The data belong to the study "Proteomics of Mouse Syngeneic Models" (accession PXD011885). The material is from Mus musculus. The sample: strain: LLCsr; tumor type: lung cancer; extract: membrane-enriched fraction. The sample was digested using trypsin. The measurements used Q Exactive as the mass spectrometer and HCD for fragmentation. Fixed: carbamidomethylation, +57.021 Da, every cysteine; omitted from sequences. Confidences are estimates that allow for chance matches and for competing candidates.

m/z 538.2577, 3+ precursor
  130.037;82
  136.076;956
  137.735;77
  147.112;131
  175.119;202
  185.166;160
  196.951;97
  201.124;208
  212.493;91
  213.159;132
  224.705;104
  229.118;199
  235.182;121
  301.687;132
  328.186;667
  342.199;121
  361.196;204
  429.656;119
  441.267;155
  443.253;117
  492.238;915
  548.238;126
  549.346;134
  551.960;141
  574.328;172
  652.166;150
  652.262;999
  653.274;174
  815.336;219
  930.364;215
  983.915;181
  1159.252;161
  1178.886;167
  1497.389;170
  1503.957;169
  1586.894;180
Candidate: VLDILEDYCMWR
Posterior probability: 0.99
Mods: only the fixed ones | Elemental formula: C72H109N17O21S2 | Precursor error: +5.4 ppm | Intensity explained: 63% | Bond coverage: 9 of 11 | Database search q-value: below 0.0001
Labelled peaks:
136.076,imm. Y
175.119,y1
185.166,a2
201.124,int(LD-CO)
213.159,b2
229.118,int(LD)
328.186,b3
361.196,y2
441.267,b4
492.238,y3
652.262,y4
815.336,y5
930.364,y6